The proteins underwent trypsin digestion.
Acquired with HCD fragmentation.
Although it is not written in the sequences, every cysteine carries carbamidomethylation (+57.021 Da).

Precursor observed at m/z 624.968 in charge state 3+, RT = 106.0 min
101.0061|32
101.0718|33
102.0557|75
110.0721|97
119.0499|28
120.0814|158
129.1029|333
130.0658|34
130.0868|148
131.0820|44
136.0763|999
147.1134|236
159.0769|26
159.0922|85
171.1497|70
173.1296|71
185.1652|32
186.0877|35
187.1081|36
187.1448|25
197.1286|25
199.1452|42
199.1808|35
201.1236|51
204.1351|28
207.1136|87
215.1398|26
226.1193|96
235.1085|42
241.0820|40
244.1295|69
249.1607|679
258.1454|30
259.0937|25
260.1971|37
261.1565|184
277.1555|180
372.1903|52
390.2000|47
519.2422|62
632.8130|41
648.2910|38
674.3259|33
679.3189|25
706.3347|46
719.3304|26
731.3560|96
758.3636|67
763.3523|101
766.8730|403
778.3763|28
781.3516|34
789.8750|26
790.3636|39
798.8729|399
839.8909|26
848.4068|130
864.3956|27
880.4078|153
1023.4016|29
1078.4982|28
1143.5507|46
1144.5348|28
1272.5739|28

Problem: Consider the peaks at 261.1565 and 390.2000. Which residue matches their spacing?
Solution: Taking the difference yields 129.0435, in agreement with glutamate (E), residue mass 129.0426.

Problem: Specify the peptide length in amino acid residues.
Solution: The peptide has 15 residues.

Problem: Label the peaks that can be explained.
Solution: 102.0557 -> imm E | 120.0814 -> imm F | 129.1029 -> y(1)-H2O+ | 130.0868 -> y(1)-NH3+ | 131.0820 -> y(2)++ | 136.0763 -> imm Y | 147.1134 -> y(1)+ | 186.0877 -> AN internal | 207.1136 -> YA-CO internal | 235.1085 -> YA internal | 241.0820 -> EE-H2O internal | 244.1295 -> y(2)-NH3+ | 249.1607 -> a(2)+ | 259.0937 -> EE internal | 261.1565 -> y(2)+ | 277.1555 -> b(2)+ | 372.1903 -> y(3)-H2O+ | 390.2000 -> y(3)+ | 519.2422 -> y(4)+ | 632.8130 -> y(10)++ | 648.2910 -> y(5)+ | 706.3347 -> y(11)++ | 719.3304 -> y(6)+ | 731.3560 -> y(12)-CH4SO++ | 763.3523 -> y(12)++ | 766.8730 -> y(13)-CH4SO++ | 789.8750 -> y(13)-H2O++ | 790.3636 -> y(13)-NH3++ | 798.8729 -> y(13)++ | 848.4068 -> y(14)-CH4SO++ | 880.4078 -> y(14)++

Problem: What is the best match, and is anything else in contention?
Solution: LYANM(ox)FERLAEEENK (prob. 0.99)

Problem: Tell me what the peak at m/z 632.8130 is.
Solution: The ion observed at m/z 632.8130 is y(10)++. It represents the last 10 residues (FERLAEEENK), charge 2+.

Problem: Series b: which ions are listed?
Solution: b2.